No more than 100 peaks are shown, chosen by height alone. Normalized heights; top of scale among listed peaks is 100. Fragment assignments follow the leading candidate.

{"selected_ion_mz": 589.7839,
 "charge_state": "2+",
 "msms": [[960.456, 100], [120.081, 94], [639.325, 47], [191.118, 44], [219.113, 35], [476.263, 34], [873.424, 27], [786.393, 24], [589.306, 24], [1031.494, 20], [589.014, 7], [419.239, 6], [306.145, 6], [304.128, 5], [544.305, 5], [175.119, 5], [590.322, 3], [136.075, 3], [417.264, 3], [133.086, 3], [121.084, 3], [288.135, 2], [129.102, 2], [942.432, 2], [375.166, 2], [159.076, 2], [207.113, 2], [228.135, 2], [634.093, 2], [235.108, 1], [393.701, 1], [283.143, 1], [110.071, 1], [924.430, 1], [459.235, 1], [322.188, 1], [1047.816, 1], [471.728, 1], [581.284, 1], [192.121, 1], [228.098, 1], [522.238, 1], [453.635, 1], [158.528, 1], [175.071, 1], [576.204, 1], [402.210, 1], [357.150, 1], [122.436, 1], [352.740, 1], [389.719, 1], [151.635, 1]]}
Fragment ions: 175.12 is y1 +R | 322.19 is y2 +F | 419.24 is y3 +P | 476.26 is y4 +G | 639.33 is y5 +Y | 786.39 is y6 +F | 393.70 is y6 2+ | 873.42 is y7 +S | 960.46 is y8 +S | 1031.49 is y9 +A | 219.11 is b2 +FA | 306.15 is b3 +S | 402.21 is y3-NH3 | 459.24 is y4-NH3 | 471.73 is y8-H2O 2+ | 288.14 is b3-H2O | 375.17 is b4-H2O | 522.24 is b5-H2O | 191.12 is a2 | 159.08 is int. AS | 175.07 is int. SS | 207.11 is int. SF-CO | 235.11 is int. SF | 120.08 is imm. F | 136.08 is imm. Y | 121.08 is imm. F isotope | 192.12 is a2 isotope
Best match: FASSFYGPFR
Confidence: very high, 99%
Modified residues: none; Error: -2.0 ppm; Explained intensity: 87%; Bond coverage: 9 of 9; Protein match: Delta-aminolevulinic acid dehydratase (hemB, P0ACB2); Species: Escherichia coli; Order taken from the database: none

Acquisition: Species of origin: Escherichia coli. Sample details: strain: chi1488 (minicell-producing); material: minicells (cell poles); extract: anti-GFP pull-down of MS2-GFP-bound RNA, on-bead tryptic digest. Protease used: trypsin. Acquisition instrument: Q Exactive Plus. Fragments with a clear isotope pattern were recalculated as singly charged ions.